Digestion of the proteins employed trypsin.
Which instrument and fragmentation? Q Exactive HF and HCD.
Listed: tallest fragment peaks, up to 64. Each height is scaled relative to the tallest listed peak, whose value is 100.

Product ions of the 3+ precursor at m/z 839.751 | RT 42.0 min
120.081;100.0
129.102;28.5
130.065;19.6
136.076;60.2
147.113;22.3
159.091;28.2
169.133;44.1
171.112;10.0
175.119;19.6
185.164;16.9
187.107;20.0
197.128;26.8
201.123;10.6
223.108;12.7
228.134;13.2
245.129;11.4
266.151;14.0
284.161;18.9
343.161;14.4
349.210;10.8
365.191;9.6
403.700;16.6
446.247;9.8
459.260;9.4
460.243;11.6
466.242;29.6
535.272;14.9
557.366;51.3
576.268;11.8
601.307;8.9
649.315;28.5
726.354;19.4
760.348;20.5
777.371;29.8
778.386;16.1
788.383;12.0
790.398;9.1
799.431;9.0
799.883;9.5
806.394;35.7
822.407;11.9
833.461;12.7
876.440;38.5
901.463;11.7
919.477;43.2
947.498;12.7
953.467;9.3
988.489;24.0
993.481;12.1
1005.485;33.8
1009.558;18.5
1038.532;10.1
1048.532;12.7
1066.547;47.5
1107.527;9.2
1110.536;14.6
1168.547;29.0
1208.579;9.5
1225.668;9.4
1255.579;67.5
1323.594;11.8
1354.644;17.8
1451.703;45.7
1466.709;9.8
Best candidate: INHTPGWIFPVSYEVQNGETTK
Est. probability: 99%
Molecular formula: C115H169N29O35
Theoretical neutral mass: 2516.2336 Da
Matched intensity: 72%
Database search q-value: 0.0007
Observed mass: 2516.231 Da
Order not fixed by the main ion series: I1-N2, P5-W7, G18-E19
Peak annotations: imm. F (120.081); y(1)-H2O (129.102); imm. Y (136.076); y(1) (147.113); imm. W (159.091); internal-PV-CO (169.133); internal-VS (187.107); internal-PV (197.128); b(2) (228.134); internal-FP (245.129); internal-PVS-H2O (266.151); internal-PVS (284.161); y(3) (349.210); b(3) (365.191); b(7) 2+ (403.700); b(8) 2+ (460.243); b(4) (466.242); y(5) (535.272); y(10)-NH3 2+ (576.268); y(6) (649.315); y(13) 2+ (726.354); y(7)-NH3 (760.348); y(7) (777.371); b(7)-H2O (788.383); y(14) 2+ (799.883); b(7) (806.394); y(8) (876.440); b(8)-H2O (901.463); b(8) (919.477); y(9) (1005.485); b(9)-H2O (1048.532); b(9) (1066.547); y(10) (1168.547); y(11) (1255.579); y(12) (1354.644); y(13) (1451.703)